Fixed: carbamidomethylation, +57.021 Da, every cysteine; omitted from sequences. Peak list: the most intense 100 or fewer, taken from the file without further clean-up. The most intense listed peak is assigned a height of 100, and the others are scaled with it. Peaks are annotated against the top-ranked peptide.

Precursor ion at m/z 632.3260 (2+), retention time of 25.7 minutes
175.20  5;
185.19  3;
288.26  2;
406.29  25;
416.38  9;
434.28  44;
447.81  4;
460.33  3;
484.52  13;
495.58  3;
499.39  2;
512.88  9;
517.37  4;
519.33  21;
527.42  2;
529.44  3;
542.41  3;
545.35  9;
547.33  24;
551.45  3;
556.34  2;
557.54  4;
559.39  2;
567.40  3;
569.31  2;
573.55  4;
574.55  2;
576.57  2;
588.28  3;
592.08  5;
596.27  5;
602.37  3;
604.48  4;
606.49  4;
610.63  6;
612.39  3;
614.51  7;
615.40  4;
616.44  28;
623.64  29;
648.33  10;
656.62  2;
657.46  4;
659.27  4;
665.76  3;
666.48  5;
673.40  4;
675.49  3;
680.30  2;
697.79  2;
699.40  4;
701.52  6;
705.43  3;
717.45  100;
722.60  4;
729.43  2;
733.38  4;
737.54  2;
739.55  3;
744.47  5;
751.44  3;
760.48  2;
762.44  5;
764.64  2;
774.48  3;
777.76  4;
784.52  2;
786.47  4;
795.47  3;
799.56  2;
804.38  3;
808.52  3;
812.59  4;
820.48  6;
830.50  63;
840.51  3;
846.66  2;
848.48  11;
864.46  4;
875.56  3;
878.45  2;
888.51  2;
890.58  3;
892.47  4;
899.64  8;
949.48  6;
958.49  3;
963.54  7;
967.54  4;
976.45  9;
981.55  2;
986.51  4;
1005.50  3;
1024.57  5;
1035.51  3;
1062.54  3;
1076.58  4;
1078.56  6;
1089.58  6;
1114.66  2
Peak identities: y1 175.20, y2 288.26, y3 416.38, y4 545.35, y5 616.44, y6 717.45, y7 830.50, y8 967.54, y8^2 484.52, y9 1024.57, y9^2 512.88, b4 434.28, b5 547.33, b6 648.33, b8 848.48, b9 976.45, b10 1089.58, y6-H2O 699.40, y7-H2O 812.59, b9-H2O 958.49, a4 406.29, a5 519.33, precursor-H2O^2 623.64
Likeliest peptide: [-17.0265]-QQGHITAEQLR
ID confidence: high, 99%
Mods: cyclisation to pyroglutamate on the N-terminus; Precursor mass error: +0.6 ppm; Share of listed intensity explained: 62%; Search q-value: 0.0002

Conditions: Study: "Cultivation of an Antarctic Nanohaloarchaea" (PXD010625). Conditions of this sample: run type: fraction series; organism: Candidatus Nanohaloarchaeum antarcticus with Halorubrum lacusprofundi (enrichment co-culture); material: cells (whole cell protein extract); extract: SDS-PAGE gel slice, in-gel trypsin digest; fraction: gel slice below 52 kDa. Digest: trypsin. Instrument used: Orbitrap Fusion Lumos. Fragment m/z values are accurate only to about 0.5.